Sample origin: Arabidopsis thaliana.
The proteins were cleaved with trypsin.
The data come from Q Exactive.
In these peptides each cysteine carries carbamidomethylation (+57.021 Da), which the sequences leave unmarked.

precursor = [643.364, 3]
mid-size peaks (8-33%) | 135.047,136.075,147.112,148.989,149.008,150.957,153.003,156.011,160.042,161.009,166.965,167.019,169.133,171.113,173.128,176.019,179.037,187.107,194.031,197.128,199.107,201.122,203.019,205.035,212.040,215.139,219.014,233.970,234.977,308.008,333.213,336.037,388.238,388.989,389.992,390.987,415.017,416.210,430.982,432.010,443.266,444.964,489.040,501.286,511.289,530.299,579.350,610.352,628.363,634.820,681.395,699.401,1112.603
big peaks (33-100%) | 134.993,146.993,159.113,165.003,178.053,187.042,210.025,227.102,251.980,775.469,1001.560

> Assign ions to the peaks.
147.112 = y1 +K, 333.213 = y3 +SV, 579.350 = y5 +FV, 775.469 = y7 +PV, 388.238 = y7^2, 1001.560 = y9 +PE, 501.286 = y9^2, 187.107 = b2 +SV, 416.210 = b4 +QT, 628.363 = b6 +LV, 699.401 = b7 +A, 1112.603 = y10-H2O, 511.289 = b5-H2O, 610.352 = b6-H2O, 681.395 = b7-H2O, 159.113 = a2, 443.266 = int. PVFV, 530.299 = int. PVFVS

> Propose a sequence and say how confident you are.
SVQTLVAVEPEPVFVSVK
Posterior probability: 99%